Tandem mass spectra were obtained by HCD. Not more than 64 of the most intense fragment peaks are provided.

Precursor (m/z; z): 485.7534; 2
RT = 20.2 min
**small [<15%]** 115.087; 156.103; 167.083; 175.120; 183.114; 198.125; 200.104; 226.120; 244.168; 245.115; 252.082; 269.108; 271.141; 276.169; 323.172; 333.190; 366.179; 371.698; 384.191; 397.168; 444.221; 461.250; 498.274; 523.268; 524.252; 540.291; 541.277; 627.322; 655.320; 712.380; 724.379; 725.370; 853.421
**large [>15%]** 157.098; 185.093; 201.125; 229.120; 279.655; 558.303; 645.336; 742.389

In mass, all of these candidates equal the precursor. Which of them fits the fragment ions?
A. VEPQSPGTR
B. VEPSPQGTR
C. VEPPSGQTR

VEPSPQGTR, listed as B.

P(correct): 0.99
Assignments: 742.389 y7, 558.303 y5, 201.125 a2, 279.655 y5^2+, 185.093 int PS, 157.098 int PS-CO, 229.120 b2, 645.336 y6, 333.190 y3, 371.698 y7^2+, 461.250 y4, 724.379 y7-H2O, 226.120 int PQ, 175.120 y1, 541.277 y5-NH3, 271.141 y5-NH3^2+, 444.221 y4-NH3, 323.172 y6^2+, 167.083 int PS-H2O, 540.291 y5-H2O, 627.322 y6-H2O, 853.421 y8-H2O, 276.169 y2, 198.125 int PQ-CO, 384.191 int PQGT